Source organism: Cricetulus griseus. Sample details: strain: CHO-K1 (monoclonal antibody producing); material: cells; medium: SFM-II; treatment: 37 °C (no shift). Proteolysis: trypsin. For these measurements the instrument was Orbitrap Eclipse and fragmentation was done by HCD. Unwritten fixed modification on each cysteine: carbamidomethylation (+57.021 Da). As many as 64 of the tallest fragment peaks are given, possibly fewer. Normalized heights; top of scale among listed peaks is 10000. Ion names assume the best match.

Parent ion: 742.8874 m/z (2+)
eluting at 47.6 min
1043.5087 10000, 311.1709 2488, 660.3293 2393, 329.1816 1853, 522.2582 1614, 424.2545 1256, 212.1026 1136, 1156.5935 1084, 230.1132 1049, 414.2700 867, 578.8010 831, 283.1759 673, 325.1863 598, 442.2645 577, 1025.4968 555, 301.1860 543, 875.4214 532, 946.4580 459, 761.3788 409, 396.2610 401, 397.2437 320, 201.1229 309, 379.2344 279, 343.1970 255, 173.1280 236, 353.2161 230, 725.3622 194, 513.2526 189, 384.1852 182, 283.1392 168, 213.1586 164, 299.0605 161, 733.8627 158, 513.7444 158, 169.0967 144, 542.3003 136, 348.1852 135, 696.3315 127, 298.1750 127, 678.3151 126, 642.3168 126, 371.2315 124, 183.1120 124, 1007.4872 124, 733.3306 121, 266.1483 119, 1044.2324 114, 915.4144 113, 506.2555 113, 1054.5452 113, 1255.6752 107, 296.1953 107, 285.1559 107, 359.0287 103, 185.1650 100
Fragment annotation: [(348.1852, "y4"), (506.2555, "y6 +SA"), (660.3293, "y8 +PG"), (761.3788, "y9 +T"), (875.4214, "y10 +N"), (946.4580, "y11 +A"), (1043.5087, "y12 +P"), (522.2582, "y12²⁺"), (1156.5935, "y13 +L"), (578.8010, "y13²⁺"), (230.1132, "b3 +GAT"), (329.1816, "b4 +V"), (442.2645, "b5 +L"), (642.3168, "y8-H2O"), (1025.4968, "y12-H2O"), (513.2526, "y12-H2O²⁺"), (513.7444, "y12-NH3²⁺"), (212.1026, "b3-H2O"), (311.1709, "b4-H2O"), (424.2545, "b5-H2O"), (301.1860, "a4"), (414.2700, "a5"), (169.0967, "internal-PA"), (173.1280, "internal-TV-CO"), (183.1120, "internal-TV-H2O"), (185.1650, "internal-VL-CO"), (201.1229, "internal-TV"), (213.1586, "internal-VL"), (283.1392, "internal-PAN"), (384.1852, "internal-PANT")]
Candidate: GATVLPANTPGSAGSGK
Estimated probability: 0.99
Modifications: none | Theoretical neutral mass: 1483.7631 Da | Error: -1.9 ppm | Matched intensity: 86% | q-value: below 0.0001 | Measured neutral mass: 1483.760 Da | Residues whose order the peaks leave open: G1-T3, P10-G11, S12-A13, G14-K17